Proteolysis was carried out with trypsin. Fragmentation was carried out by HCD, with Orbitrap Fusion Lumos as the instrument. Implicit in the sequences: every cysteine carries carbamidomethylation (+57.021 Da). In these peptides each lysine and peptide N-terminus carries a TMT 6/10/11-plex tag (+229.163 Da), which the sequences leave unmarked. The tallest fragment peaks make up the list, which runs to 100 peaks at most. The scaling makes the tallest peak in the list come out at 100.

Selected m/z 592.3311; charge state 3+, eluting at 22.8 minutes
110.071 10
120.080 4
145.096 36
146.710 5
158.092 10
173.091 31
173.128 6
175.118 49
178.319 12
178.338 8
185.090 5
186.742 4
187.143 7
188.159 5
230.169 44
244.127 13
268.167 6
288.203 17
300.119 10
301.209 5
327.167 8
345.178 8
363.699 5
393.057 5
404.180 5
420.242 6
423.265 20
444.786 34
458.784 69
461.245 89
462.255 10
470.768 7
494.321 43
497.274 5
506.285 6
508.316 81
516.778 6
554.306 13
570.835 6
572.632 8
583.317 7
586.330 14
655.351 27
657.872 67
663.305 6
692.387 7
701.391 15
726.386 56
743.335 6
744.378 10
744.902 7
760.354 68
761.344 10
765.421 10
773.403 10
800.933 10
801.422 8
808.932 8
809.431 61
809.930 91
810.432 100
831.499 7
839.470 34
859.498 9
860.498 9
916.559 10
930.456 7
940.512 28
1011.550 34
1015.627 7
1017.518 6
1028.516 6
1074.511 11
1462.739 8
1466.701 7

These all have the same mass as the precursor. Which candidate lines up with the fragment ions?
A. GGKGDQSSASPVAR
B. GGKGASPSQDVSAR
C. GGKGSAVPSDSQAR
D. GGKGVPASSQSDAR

Option: C; peptide: GGKGSAVPSDSQAR. The number of matched b and y ions is 5 for A, 7 for B, 16 for C and 6 for D.

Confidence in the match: 0.99
Ion assignments: 158.092 y1-NH3; 175.118 y1; 230.169 cleaved tag; 268.167 internal AVP; 300.119 internal PSD; 423.265 b5 2+; 458.784 b6 2+; 461.245 y4; 508.316 b7 2+; 586.330 precursor-H2O 3+; 657.872 b10 2+; 663.305 y6; 692.387 b11-H2O 2+; 701.391 b11 2+; 743.335 y7-NH3; 744.902 y13 2+; 760.354 y7; 765.421 b12 2+; 800.933 b13 2+; 916.559 b6; 930.456 y9; 1015.627 b7; 1074.511 y11